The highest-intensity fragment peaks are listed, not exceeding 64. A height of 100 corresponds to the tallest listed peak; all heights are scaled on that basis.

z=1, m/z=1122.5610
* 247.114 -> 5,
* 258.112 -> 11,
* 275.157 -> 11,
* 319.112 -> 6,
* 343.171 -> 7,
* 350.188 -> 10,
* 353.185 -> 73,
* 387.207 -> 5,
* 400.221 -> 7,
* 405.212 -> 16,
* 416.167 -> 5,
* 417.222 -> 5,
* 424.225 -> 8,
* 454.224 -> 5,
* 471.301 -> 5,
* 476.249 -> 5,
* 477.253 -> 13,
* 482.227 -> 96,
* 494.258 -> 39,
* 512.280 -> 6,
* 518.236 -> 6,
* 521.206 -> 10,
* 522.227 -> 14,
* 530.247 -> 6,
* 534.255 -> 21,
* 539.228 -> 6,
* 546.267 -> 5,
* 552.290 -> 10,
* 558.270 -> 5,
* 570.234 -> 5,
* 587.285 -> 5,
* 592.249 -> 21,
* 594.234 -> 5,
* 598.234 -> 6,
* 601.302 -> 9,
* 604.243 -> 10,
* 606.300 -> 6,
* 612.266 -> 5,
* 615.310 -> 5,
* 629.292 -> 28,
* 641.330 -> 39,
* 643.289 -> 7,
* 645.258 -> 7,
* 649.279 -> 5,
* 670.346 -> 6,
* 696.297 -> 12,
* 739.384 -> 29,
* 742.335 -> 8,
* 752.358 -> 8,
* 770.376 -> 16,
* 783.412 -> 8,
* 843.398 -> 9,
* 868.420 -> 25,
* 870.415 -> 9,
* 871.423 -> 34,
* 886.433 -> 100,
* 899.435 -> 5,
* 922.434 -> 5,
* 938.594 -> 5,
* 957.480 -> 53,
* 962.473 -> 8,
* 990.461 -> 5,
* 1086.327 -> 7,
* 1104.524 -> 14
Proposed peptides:
- [Gln->pyro-Glu]-QIQEFKEAF | 99%
Modifications: cyclisation to pyroglutamate on the N-terminus
Mass error: +12.8 ppm
Backbone bonds with an ion: 5 of 8
Order taken from the database: Q1-Q3, K6-E7
Peak identities:
* 247.114 -> 5 (unknown),
* 258.112 -> 11 (internal QE),
* 275.157 -> 11 (unknown),
* 319.112 -> 6 (unknown),
* 343.171 -> 7 (unknown),
* 350.188 -> 10 (unknown),
* 353.185 -> 73 (b(3)),
* 387.207 -> 5 (internal EFK-H2O),
* 400.221 -> 7 (unknown),
* 405.212 -> 16 (internal EFK),
* 416.167 -> 5 (unknown),
* 417.222 -> 5 (unknown),
* 424.225 -> 8 (unknown),
* 454.224 -> 5 (a(4)),
* 471.301 -> 5 (unknown),
* 476.249 -> 5 (y(4)-H2O),
* 477.253 -> 13 (unknown),
* 482.227 -> 96 (b(4)),
* 494.258 -> 39 (y(4)),
* 512.280 -> 6 (unknown),
* 518.236 -> 6 (unknown),
* 521.206 -> 10 (unknown),
* 522.227 -> 14 (unknown),
* 530.247 -> 6 (unknown),
* 534.255 -> 21 (internal EFKE),
* 539.228 -> 6 (unknown),
* 546.267 -> 5 (unknown),
* 552.290 -> 10 (unknown),
* 558.270 -> 5 (unknown),
* 570.234 -> 5 (unknown),
* 587.285 -> 5 (unknown),
* 592.249 -> 21 (unknown),
* 594.234 -> 5 (unknown),
* 598.234 -> 6 (unknown),
* 601.302 -> 9 (a(5)),
* 604.243 -> 10 (unknown),
* 606.300 -> 6 (unknown),
* 612.266 -> 5 (b(5)-NH3),
* 615.310 -> 5 (unknown),
* 629.292 -> 28 (b(5)),
* 641.330 -> 39 (y(5)),
* 643.289 -> 7 (unknown),
* 645.258 -> 7 (unknown),
* 649.279 -> 5 (unknown),
* 670.346 -> 6 (unknown),
* 696.297 -> 12 (unknown),
* 739.384 -> 29 (b(6)-H2O),
* 742.335 -> 8 (unknown),
* 752.358 -> 8 (y(6)-H2O),
* 770.376 -> 16 (y(6)),
* 783.412 -> 8 (unknown),
* 843.398 -> 9 (unknown),
* 868.420 -> 25 (b(7)-H2O),
* 870.415 -> 9 (unknown),
* 871.423 -> 34 (unknown),
* 886.433 -> 100 (b(7)),
* 899.435 -> 5 (unknown),
* 922.434 -> 5 (unknown),
* 938.594 -> 5 (unknown),
* 957.480 -> 53 (b(8)),
* 962.473 -> 8 (unknown),
* 990.461 -> 5 (unknown),
* 1086.327 -> 7 (unknown),
* 1104.524 -> 14 (prec-H2O)

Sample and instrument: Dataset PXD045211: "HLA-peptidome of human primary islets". In terms of species, the sample is from Homo sapiens. Experimental condition: material: pancreatic islets; clinical group: non-diabetic donor; treatment: none (untreated); extract: HLA class I-bound peptides (W6/32 immunoprecipitation). The workflow contained no protease digestion step. Source instrument: timsTOF SCP.